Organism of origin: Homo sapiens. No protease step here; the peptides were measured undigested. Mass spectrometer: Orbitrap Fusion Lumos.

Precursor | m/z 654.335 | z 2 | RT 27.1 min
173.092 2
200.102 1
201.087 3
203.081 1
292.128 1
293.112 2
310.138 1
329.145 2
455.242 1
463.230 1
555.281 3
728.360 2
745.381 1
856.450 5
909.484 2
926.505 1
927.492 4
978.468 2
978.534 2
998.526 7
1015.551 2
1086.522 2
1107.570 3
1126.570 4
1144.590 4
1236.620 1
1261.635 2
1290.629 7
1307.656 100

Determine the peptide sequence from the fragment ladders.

In neutral form, the 2+ precursor at m/z 654.335 has a mass of 1306.655 Da.

From the C-terminus, the y series, with water plus one proton (19.018) as its origin:
y2 310.138: +291.120 = a mass that would fit Q + Y
y 978.534: +668.396 = an unread stretch
y 1107.570: +129.036 = E
y 1236.620: +129.050 = E
From the last y ion to the intact peptide (MH+): 71.04 = A

b-ion ladder, read starting at the N-terminus, from a single proton (1.007):
b2 201.087: +200.080 = a mass that would fit A + E, or C + P
b 728.360: +527.273 = an unread stretch
b 856.450: +128.090 = K
b 927.492: +71.042 = A
b 998.526: +71.034 = A
b 1126.570: +128.044 = Q
Last b ion to MH+ minus water: 163.08 = Y

Given the precursor mass, the b ion at 728.360 and the y ion at 978.534 break bonds that are 398.22 apart: an unread stretch

That gives AEE[398.22 Da]KAAQY; these steps do not settle the rest.

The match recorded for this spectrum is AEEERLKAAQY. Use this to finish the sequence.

ERL weighs 398.228, for the gap of 398.22.
The whole peptide comes to 1306.652 Da, against 1306.655 measured.

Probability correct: 99%
Identified fragments:
173.092 → a2
201.087 → b2
292.128 → y2-H2O
293.112 → y2-NH3
310.138 → y2
455.242 → b8-H2O(2+)
555.281 → b10-NH3(2+)
728.360 → b6
856.450 → b7
909.484 → b8-H2O
927.492 → b8
978.534 → y8
998.526 → b9
1107.570 → y9
1126.570 → b10
1236.620 → y10
1307.656 → parent